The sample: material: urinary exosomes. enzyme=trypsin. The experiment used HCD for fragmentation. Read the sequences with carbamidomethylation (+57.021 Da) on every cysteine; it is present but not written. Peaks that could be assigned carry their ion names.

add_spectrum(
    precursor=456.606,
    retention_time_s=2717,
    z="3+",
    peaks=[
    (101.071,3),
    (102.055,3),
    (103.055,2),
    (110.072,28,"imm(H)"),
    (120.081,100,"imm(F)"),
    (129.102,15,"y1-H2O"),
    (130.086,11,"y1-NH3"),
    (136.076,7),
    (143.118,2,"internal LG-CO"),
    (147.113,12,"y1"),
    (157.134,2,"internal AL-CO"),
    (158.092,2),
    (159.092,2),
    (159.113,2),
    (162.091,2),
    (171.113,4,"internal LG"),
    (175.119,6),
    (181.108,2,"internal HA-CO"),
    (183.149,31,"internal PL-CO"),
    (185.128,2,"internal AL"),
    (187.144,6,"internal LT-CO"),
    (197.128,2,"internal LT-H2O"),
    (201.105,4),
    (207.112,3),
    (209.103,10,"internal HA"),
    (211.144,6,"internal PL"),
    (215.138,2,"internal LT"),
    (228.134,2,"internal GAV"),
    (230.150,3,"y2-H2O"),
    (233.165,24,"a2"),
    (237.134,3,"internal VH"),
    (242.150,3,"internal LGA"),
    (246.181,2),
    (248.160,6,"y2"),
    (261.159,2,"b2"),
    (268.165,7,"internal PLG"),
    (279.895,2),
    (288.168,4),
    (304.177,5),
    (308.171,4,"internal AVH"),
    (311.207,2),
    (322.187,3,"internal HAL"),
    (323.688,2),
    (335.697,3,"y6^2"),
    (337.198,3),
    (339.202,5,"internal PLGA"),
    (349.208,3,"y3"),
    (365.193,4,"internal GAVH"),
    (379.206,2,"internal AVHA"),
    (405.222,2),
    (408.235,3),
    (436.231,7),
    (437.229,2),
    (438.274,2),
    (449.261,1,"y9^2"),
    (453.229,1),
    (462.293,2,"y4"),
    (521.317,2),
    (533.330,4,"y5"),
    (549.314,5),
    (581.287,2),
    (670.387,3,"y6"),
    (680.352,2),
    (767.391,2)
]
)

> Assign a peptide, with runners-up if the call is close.
LFPLGAVHALTTK (prob. 0.99)

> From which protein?
Polycystin-1 (PKD1, P98161), residues 2478 to 2490.

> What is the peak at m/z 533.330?
The ion y5 accounts for m/z 533.330: the last 5 residues (ALTTK), charge 1+.

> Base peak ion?
The ion at m/z 120.081 is imm(F), corresponding to the immonium ion of phenylalanine.